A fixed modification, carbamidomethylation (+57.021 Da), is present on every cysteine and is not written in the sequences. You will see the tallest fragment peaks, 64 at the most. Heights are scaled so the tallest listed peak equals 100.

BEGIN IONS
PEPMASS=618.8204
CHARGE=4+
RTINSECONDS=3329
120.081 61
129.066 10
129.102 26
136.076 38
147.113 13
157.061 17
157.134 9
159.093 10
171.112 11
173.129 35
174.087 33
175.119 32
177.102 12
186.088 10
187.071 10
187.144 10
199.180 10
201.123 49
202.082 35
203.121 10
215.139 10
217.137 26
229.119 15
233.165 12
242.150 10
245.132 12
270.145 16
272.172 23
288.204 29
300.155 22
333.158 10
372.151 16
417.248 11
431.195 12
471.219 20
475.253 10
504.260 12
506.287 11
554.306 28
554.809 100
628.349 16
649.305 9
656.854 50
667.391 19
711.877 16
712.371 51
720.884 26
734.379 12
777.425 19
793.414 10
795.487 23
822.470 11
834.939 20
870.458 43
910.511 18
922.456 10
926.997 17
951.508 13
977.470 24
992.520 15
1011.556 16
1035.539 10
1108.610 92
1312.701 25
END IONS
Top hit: NSSTVMIADIQGFPTDKLHEIR (0.99)
Formula: C107H174N30O35S
Theoretical neutral mass: 2471.2479 Da
Matched intensity: 75%
Backbone bonds with an ion: 18 of 21
Order taken from the database: N1-S2, S3-V5
Peak identities:
  175.12 y1
  288.20 y2
  417.25 y3
  554.31 y4
  667.39 y5
  795.49 y6
  910.51 y7
  1011.56 y8
  506.29 y8(2+)
  1108.61 y9
  554.81 y9(2+)
  628.35 y10(2+)
  1312.70 y11
  656.85 y11(2+)
  720.88 y12(2+)
  777.43 y13(2+)
  834.94 y14(2+)
  870.46 y15(2+)
  927.00 y16(2+)
  992.52 y17(2+)
  202.08 b2
  711.88 y12-18(2+)
  712.37 y12-17(2+)
  372.15 b4-18
  471.22 b5-18
  174.09 a2
  173.13 internal TV-28
  186.09 internal QG
  187.07 internal AD
  201.12 internal TV
  217.14 internal MI-28
  229.12 internal DI
  242.15 internal IQ
  245.13 internal MI
  300.16 internal IAD
  333.16 internal QGF
  431.20 internal MIAD
  120.08 imm F

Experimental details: The sample: organism: Metallosphaera javensis and Candidatus Micrarchaeota ARM-1; material: whole cells; treatment: co-culture with symbiont ARM-1. Enzyme used for proteolysis: trypsin. Fragmentation: HCD; instrument: Orbitrap Exploris 480.